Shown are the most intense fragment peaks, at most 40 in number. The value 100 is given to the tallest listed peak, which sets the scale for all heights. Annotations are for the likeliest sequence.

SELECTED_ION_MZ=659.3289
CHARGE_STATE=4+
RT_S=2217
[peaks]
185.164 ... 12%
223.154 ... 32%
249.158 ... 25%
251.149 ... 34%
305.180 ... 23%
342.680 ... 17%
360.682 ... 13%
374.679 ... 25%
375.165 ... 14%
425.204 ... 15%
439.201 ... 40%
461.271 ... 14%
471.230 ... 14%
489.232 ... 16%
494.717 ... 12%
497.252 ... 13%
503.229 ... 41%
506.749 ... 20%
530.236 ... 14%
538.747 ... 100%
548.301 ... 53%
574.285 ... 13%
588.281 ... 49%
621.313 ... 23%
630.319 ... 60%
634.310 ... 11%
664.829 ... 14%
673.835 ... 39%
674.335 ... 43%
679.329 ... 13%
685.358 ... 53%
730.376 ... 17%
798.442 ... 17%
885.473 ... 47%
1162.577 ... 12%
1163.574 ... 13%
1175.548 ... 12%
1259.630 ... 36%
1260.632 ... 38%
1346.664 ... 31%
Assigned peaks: 305.180 y_3 +GTK | 461.271 y_5 +GV | 548.301 y_6 +S | 685.358 y_7 +H | 798.442 y_8 +I | 885.473 y_9 +S | 1162.577 y_11 +SW(kyn) | 1259.630 y_12 +P | 630.319 y_12^2 | 1346.664 y_13 +S | 673.835 y_13^2 | 730.376 y_14^2 +I | 251.149 b_2 +HI | 497.252 b_4 +VM(ox) | 634.310 b_5 +H | 374.679 b_6^2 +N | 439.201 b_7^2 +E | 503.229 b_8^2 +Q | 538.747 b_9^2 +A | 1175.548 b_10 +V | 588.281 b_10^2 | 621.313 y_12-H2O^2 | 664.829 y_13-H2O^2 | 494.717 b_8-NH3^2 | 530.236 b_9-NH3^2 | 679.329 b_12-H2O^2 | 223.154 a_2 | 375.165 PSW(kyn) internal | 674.335 y_13^2+i | 1163.574 y_11+i | 1260.632 y_12+i
Suggested sequence: HIVM(ox)HNEQAVISPSW(kyn)SIHSGVGTK, 0.85
PTMs: oxidation on M4 and oxidation to kynurenine on W15 | Monoisotopic mass: 2633.3020 Da | Precursor neutral mass: 2633.286 Da | Order not shown by the fragments: H1-I2, V3-M4, S14-W15, G20-V21, G22-K24

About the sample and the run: Proteins were subjected to digestion with trypsin. Instrument and fragmentation method: Orbitrap Fusion Lumos, HCD.